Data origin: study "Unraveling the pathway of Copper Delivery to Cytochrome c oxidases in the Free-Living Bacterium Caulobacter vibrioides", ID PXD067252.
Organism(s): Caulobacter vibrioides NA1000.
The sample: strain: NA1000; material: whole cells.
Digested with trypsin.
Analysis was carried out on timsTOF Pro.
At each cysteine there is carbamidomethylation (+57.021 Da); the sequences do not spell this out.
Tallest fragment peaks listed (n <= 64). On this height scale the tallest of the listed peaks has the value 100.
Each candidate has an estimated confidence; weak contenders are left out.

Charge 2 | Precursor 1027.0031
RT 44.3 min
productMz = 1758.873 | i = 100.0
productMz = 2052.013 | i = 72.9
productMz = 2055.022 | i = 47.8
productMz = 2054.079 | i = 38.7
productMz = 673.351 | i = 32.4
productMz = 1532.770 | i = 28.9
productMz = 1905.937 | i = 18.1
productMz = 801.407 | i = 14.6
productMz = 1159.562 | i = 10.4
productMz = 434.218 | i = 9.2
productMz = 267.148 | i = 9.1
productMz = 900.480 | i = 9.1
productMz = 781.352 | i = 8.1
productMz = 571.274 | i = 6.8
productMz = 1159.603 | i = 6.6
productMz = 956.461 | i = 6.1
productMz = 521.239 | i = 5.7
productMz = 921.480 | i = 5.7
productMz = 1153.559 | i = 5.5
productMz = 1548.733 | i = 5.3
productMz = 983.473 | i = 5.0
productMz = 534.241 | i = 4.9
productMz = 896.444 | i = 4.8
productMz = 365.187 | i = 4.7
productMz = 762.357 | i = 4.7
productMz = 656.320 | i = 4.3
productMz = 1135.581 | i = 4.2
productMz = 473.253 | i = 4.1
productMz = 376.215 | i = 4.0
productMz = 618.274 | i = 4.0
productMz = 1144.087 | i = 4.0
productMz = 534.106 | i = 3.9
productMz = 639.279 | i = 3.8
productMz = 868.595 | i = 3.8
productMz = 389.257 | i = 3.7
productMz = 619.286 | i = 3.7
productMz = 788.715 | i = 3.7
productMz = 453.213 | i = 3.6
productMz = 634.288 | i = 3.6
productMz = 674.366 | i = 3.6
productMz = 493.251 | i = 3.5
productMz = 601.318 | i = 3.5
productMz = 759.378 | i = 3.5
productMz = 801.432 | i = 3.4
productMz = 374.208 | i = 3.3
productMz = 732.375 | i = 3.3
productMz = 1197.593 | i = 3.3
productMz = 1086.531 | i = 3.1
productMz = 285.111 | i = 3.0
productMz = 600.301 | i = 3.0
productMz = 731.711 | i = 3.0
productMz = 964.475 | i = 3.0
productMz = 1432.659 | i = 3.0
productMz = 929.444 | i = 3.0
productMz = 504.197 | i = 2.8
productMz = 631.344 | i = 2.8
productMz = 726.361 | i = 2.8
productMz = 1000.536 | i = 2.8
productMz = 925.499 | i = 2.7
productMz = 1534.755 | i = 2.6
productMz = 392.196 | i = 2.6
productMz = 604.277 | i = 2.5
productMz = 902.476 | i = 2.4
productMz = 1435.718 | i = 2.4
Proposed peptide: FFPEPYICVVQPAAAMGR, probability 99%
Modified residues: only the fixed ones; Molecular formula: C95H141N23O24S2; Theoretical neutral mass: 2051.9961 Da; Error: -2.2 ppm; Share of listed intensity explained: 47%; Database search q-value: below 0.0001; Order not fixed by the main ion series: C8-V9, P12-A13, A15-R18
Fragment annotation:
* 267.148 = a2
* 374.208 = internal PYI
* 392.196 = b3
* 434.218 = y4
* 521.239 = b4
* 534.241 = internal PYIC
* 600.301 = internal PEPYI
* 656.320 = y7-NH3
* 673.351 = y7
* 732.375 = internal PYICVV
* 781.352 = b6
* 801.407 = y8
* 900.480 = y9
* 1153.559 = b9
* 1159.562 = y11
* 1435.718 = y13
* 1532.770 = y14
* 1548.733 = b13
* 1758.873 = y16
* 1905.937 = y17